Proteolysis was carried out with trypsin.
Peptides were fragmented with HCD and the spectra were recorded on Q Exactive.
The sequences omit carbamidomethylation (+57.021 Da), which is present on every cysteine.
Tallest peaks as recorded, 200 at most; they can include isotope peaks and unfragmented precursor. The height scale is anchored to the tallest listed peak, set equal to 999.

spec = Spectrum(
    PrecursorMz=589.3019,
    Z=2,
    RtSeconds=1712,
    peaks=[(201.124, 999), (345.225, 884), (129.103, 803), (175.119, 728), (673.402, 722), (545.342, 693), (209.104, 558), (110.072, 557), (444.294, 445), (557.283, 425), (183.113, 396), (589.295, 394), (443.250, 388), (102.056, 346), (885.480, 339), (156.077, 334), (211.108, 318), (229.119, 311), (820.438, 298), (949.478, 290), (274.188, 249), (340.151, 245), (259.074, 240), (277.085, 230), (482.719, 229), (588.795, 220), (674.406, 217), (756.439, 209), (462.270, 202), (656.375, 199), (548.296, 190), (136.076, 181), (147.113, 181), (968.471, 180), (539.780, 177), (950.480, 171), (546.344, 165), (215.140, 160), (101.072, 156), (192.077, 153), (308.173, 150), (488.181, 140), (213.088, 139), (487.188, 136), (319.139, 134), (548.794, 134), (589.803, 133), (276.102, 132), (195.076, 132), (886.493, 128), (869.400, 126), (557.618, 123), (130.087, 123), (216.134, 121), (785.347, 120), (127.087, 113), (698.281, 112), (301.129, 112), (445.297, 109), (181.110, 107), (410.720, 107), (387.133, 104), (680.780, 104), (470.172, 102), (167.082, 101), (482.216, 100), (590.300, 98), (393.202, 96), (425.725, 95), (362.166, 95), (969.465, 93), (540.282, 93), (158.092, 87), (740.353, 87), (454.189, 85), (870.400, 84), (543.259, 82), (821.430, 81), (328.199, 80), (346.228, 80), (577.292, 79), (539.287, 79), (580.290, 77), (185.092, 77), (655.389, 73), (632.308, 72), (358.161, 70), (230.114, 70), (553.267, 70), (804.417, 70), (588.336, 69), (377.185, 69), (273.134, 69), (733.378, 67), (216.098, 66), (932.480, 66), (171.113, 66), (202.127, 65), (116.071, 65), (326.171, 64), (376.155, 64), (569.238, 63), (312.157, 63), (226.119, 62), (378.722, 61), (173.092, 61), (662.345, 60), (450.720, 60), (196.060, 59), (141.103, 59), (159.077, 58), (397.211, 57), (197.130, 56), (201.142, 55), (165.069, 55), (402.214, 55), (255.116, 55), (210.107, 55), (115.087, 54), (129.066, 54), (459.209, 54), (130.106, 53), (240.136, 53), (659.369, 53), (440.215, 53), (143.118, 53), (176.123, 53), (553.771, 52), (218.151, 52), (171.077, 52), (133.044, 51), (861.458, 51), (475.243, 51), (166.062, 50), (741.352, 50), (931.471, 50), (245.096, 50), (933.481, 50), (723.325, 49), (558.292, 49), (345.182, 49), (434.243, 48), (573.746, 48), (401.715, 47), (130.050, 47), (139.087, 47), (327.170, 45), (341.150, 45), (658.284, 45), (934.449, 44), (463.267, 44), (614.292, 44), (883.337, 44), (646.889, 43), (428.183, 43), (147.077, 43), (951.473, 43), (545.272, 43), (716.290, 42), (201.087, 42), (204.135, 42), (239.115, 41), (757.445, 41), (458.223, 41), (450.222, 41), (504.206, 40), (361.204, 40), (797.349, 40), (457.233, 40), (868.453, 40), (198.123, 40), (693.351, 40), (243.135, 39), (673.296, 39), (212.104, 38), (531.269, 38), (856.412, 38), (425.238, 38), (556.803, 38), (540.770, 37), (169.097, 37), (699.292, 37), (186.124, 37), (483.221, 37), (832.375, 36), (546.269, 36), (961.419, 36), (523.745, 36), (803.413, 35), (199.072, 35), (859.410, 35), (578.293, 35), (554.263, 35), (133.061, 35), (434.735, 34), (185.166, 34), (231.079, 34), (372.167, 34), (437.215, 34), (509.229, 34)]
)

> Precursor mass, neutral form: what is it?
Result 1176.589 Da; calc: (m/z − 1.00728) × 2.

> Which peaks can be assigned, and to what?
175.119 y1+ | 274.188 y2+ | 345.225 y3+ | 444.294 y4+ | 545.342 y5+ | 673.402 y6+ | 820.438 y7+ | 410.720 y7++ | 949.478 y8+ | 475.243 y8++ | 229.119 b2+ | 358.161 b3+ | 158.092 y1-NH3+ | 328.199 y3-NH3+ | 655.389 y6-H2O+ | 656.375 y6-NH3+ | 756.439 y7-CH4SO+ | 803.413 y7-NH3+ | 378.722 y7-CH4SO++ | 401.715 y7-H2O++ | 885.480 y8-CH4SO+ | 931.471 y8-H2O+ | 211.108 b2-H2O+ | 340.151 b3-H2O+ | 487.188 b4-H2O+ | 716.290 b6-H2O+ | 102.056 a1+ | 201.124 a2+ | 580.290 p-H2O++ | 589.295 p++ | 376.155 int. VEM[Oxidation] | 101.072 imm(Q) | 176.123 y1+ 13C | 202.127 a2+ 13C | 346.228 y3+ 13C | 445.297 y4+ 13C | 546.344 y5+ 13C | 674.406 y6+ 13C | 757.445 y7-CH4SO+ 13C | 950.480 y8+ 13C

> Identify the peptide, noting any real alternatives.
EVEM[Oxidation]QTVAVR 99%

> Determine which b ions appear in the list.
b2 and b3.

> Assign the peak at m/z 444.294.
m/z 444.294 is y4+: the last 4 residues (VAVR), charge 1+.

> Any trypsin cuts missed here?
No.

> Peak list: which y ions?
y1, y2, y3, y4, y5, y6, y7 and y8.